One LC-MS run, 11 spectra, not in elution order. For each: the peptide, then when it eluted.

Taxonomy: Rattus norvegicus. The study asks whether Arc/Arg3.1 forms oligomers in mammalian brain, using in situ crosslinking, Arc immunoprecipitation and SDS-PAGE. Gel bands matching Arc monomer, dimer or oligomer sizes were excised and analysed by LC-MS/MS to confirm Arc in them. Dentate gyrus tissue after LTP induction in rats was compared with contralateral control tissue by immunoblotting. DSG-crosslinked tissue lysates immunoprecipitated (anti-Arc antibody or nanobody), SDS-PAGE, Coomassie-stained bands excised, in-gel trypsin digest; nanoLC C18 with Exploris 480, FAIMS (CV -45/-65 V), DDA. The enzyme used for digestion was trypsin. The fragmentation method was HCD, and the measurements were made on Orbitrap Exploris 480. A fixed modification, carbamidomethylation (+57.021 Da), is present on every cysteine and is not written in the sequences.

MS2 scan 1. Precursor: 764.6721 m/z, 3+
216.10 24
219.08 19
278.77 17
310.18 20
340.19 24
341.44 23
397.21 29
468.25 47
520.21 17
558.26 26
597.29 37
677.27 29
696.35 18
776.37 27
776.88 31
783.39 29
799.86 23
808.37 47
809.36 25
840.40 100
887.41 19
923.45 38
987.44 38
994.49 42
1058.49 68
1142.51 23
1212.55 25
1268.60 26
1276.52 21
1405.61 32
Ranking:
1. ASSQSTDPLEAM[Oxidation]AM[Oxidation]GSVEASYK (secure)
Annotated peaks:
ion	m/z
SQ internal	216.10
AM[Oxidation] internal	219.08
y(2)	310.18
y(3)	397.21
y(4)	468.25
PLEAM[Oxidation] internal	558.26
y(5)	597.29
b(7)	677.27
y(6)	696.35
y(7)	783.39
y(15)-NH3 2+	799.86
y(15) 2+	808.37
y(8)	840.40
b(9)	887.41
y(9)-CH4SO	923.45
y(9)	987.44
y(10)-CH4SO	994.49
y(10)	1058.49
y(12)-CH4SO	1212.55
y(13)	1405.61
Retention time: 53.1 min

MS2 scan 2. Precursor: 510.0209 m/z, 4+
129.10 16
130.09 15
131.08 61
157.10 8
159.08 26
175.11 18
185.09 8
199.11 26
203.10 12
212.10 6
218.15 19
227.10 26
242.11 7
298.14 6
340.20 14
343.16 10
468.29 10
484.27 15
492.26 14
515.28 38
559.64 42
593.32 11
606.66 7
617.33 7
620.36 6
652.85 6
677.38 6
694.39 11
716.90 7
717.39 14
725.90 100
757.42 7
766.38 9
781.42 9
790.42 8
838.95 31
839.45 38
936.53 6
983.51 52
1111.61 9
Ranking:
1. SATTPEPNKKPENKPAEAK (secure)
Annotated peaks:
ion	m/z
y(1)-H2O	129.10
y(1)-NH3	130.09
a(2)	131.08
b(2)	159.08
TT-CO internal	175.11
TT-H2O internal	185.09
TP internal	199.11
TT internal	203.10
PN internal	212.10
y(2)	218.15
PE internal	227.10
b(3)-H2O	242.11
PAE internal	298.14
PNK internal	340.20
b(4)-H2O	343.16
PNKK internal	468.29
y(13) 3+	484.27
y(9) 2+	492.26
y(5)	515.28
y(15) 3+	559.64
y(16) 3+	593.32
y(11) 2+	620.36
y(12) 2+	677.38
PEPNKK internal	694.39
y(13)-H2O 2+	716.90
y(13)-NH3 2+	717.39
y(13) 2+	725.90
y(7)	757.42
y(14)-H2O 2+	781.42
y(14) 2+	790.42
y(15) 2+	838.95
y(15) 2+ M+1	839.45
y(9)	983.51
y(10)	1111.61
Retention time: 14.0 min

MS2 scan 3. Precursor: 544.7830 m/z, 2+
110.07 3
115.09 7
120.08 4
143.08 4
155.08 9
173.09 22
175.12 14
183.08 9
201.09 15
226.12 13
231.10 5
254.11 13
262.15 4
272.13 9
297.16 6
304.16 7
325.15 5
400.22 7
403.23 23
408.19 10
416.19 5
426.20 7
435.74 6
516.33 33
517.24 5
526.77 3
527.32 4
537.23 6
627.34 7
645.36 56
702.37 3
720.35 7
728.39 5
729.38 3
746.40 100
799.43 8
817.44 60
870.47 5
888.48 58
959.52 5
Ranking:
1. EAAATEIVER (secure)
Annotated peaks:
ion	m/z
AA-CO internal	115.09
AA internal	143.08
a(2)	173.09
y(1)	175.12
b(2)-H2O	183.08
b(2)	201.09
TE internal	231.10
b(3)-H2O	254.11
b(3)	272.13
y(2)	304.16
b(4)-H2O	325.15
y(7)-H2O 2+	400.22
y(3)	403.23
b(5)-H2O	426.20
y(8)-H2O 2+	435.74
y(5)-H2O	627.34
y(5)	645.36
y(6)-H2O	728.39
y(6)-NH3	729.38
y(6)	746.40
y(7)-H2O	799.43
y(7)	817.44
y(8)-H2O	870.47
y(8)	888.48
y(9)	959.52
Retention time: 25.8 min

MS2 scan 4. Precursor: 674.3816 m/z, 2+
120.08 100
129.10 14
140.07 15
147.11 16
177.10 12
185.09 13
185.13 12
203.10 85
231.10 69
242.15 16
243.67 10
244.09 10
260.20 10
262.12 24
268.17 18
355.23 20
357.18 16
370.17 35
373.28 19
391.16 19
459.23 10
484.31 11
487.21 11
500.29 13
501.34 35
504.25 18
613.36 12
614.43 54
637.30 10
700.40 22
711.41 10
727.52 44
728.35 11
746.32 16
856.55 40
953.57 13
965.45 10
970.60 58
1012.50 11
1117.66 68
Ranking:
1. TEFNELIQLLK (secure)
Annotated peaks:
ion	m/z
imm(F)	120.08
y(1)-H2O	129.10
y(1)	147.11
a(2)	203.10
b(2)	231.10
IQ internal	242.15
NE internal	244.09
y(2)	260.20
FN internal	262.12
LIQ internal	355.23
NEL internal	357.18
y(3)	373.28
EFN internal	391.16
y(4)-NH3	484.31
y(4)	501.34
FNEL internal	504.25
y(5)	614.43
y(6)	727.52
y(7)	856.55
y(8)-NH3	953.57
y(8)	970.60
y(9)	1117.66
Retention time: 103.9 min

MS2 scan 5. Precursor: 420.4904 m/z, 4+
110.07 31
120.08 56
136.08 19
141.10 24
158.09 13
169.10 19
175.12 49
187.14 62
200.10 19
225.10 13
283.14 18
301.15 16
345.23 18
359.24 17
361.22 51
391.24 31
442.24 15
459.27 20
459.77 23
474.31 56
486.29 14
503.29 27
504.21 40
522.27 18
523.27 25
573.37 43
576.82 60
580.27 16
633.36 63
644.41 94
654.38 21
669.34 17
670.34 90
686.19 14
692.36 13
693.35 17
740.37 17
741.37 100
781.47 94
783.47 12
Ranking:
1. AQTLLFSHHAVISVR (secure)
Annotated peaks:
ion	m/z
imm(H)	110.07
imm(F)	120.08
y(1)-NH3	158.09
y(1)	175.12
b(2)	200.10
SH internal	225.10
b(3)-H2O	283.14
b(3)	301.15
y(3)	361.22
y(7) 2+	391.24
y(8) 2+	459.77
y(4)	474.31
y(9) 2+	503.29
y(5)	573.37
y(10) 2+	576.82
y(11) 2+	633.36
y(6)	644.41
y(7)	781.47
Retention time: 45.0 min

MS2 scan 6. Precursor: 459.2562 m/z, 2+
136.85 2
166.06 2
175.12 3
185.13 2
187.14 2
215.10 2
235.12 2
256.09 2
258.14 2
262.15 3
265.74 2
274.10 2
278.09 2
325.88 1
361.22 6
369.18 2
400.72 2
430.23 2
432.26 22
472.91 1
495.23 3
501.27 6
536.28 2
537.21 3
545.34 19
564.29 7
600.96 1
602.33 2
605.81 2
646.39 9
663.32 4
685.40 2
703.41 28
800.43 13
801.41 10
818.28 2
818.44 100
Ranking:
1. VEGSLAVSR (secure)
Annotated peaks:
ion	m/z
y(1)	175.12
LA internal	185.13
EGS-H2O internal	256.09
a(3)	258.14
y(2)	262.15
EGS internal	274.10
y(3)	361.22
y(8)-H2O 2+	400.72
y(4)	432.26
y(5)	545.34
y(8)-H2O	800.43
y(8)-NH3	801.41
y(8)	818.44
Retention time: 24.7 min

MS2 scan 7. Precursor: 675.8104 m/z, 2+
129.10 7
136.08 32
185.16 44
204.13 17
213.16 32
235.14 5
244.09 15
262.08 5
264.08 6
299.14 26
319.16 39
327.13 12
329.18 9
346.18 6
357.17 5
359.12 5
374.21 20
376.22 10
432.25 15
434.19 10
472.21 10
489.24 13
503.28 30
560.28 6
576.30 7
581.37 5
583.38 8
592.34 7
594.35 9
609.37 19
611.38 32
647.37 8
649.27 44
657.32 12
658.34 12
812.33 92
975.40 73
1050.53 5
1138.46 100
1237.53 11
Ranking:
1. IVYYYCDAAGR (secure)
Annotated peaks:
ion	m/z
imm(Y)	136.08
a(2)	185.16
b(2)	213.16
YY-CO internal	299.14
YY internal	327.13
y(4)	374.21
b(3)	376.22
y(5)	489.24
y(6)	649.27
y(7)	812.33
y(8)	975.40
y(9)	1138.46
y(10)	1237.53
Retention time: 43.7 min

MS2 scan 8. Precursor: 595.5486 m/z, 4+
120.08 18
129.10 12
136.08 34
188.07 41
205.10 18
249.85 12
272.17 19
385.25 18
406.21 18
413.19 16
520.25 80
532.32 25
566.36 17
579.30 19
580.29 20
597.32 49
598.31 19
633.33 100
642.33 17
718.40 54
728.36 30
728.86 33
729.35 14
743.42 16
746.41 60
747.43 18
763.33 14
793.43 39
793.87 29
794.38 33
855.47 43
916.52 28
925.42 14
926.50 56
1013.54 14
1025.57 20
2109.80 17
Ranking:
1. QFHLAPVMGDEEVAHWFLPR (secure)
Annotated peaks:
ion	m/z
imm(F)	120.08
y(2)	272.17
y(3)	385.25
b(3)	413.19
y(4)	532.32
b(5)-H2O	579.30
b(5)-NH3	580.29
b(5)	597.32
y(10)-H2O 2+	633.33
y(10) 2+	642.33
y(5)	718.40
y(12) 2+	728.36
y(12) 2+ M+1	728.86
b(7)	793.43
y(13) 2+	793.87
y(6)	855.47
y(7)	926.50
y(8)	1025.57
Retention time: 94.4 min

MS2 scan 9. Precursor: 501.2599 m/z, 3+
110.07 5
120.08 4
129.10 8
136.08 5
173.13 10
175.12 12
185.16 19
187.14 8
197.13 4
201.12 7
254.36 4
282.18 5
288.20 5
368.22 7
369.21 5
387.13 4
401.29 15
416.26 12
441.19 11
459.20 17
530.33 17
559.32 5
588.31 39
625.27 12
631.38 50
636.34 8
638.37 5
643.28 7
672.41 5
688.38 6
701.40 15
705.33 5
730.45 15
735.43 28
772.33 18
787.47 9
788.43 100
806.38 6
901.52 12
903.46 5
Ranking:
1. HAYSPSEVTEILR (secure)
Annotated peaks:
ion	m/z
imm(H)	110.07
imm(Y)	136.08
y(1)	175.12
y(2)	288.20
y(3)	401.29
b(4)-H2O	441.19
b(4)	459.20
y(4)	530.33
b(6)-H2O	625.27
y(5)	631.38
b(6)	643.28
y(6)	730.45
b(7)	772.33
Probable co-eluting peptide: VLSIGDGIAR (2+), giving y(4) 416.26, y(6) 588.31, y(7) 701.40, y(8) 788.43
Retention time: 53.8 min

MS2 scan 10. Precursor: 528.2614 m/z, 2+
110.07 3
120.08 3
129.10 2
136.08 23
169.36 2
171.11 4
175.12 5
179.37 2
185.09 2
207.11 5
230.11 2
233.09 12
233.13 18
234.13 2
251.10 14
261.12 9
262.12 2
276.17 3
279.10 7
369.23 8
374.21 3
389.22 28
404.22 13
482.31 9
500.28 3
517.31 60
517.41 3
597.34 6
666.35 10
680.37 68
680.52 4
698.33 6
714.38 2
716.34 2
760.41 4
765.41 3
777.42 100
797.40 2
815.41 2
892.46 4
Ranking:
1. YDPYLQTR (secure)
Annotated peaks:
ion	m/z
imm(Y)	136.08
y(1)	175.12
QT internal	230.11
PY-CO internal	233.13
a(2)	251.10
PY internal	261.12
y(2)	276.17
b(2)	279.10
PYL internal	374.21
y(6) 2+	389.22
y(3)	404.22
y(4)-NH3	500.28
y(4)	517.31
y(5)	680.37
y(6)-NH3	760.41
y(6)	777.42
y(7)	892.46
Retention time: 30.8 min

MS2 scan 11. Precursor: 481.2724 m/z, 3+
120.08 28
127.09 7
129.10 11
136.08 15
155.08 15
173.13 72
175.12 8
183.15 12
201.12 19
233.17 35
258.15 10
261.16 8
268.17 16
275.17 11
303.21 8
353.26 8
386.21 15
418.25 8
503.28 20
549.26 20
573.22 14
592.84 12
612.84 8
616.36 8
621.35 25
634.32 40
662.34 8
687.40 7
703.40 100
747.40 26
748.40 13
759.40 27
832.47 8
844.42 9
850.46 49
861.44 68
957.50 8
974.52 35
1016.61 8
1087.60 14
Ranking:
1. TVGPLLNLSEDRK (secure)
Annotated peaks:
ion	m/z
GP-CO internal	127.09
y(1)-H2O	129.10
GP internal	155.08
a(2)	173.13
b(2)	201.12
b(3)	258.15
GPL internal	268.17
y(2)	303.21
y(10) 2+	592.84
y(11)-NH3 2+	612.84
y(11) 2+	621.35
y(5)	634.32
y(6)	747.40
y(7)-NH3	844.42
y(7)	861.44
y(8)-NH3	957.50
y(8)	974.52
y(9)	1087.60
Retention time: 45.5 min